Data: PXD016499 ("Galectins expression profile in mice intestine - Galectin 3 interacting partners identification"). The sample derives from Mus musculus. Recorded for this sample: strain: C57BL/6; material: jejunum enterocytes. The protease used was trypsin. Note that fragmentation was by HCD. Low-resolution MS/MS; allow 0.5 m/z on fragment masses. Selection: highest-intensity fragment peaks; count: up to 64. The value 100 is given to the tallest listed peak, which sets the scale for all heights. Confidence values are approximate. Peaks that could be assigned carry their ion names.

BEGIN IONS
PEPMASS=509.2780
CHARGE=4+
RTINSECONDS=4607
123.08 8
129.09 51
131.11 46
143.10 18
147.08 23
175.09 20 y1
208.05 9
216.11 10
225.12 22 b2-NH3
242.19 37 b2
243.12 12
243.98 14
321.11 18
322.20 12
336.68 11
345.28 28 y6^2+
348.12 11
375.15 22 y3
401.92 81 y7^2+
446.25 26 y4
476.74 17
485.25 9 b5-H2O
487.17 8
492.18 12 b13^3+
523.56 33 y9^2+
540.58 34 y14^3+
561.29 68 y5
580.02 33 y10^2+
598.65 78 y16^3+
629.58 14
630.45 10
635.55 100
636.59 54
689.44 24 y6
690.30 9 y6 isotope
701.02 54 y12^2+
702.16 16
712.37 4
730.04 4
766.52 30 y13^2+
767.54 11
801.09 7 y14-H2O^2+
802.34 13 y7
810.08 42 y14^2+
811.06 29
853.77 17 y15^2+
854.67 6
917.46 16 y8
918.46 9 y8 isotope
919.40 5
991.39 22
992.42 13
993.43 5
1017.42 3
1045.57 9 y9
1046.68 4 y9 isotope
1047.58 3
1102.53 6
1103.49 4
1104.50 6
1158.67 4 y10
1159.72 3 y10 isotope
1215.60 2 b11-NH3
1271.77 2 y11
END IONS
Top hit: LQSSSMELLKDIKDALSR
ID confidence: 99%
Competing matches: nothing close
Chemical formula: C86H152N24O30S; Measured neutral mass: 2033.083 Da; Order not shown by the fragments: L1-Q2, L16-S17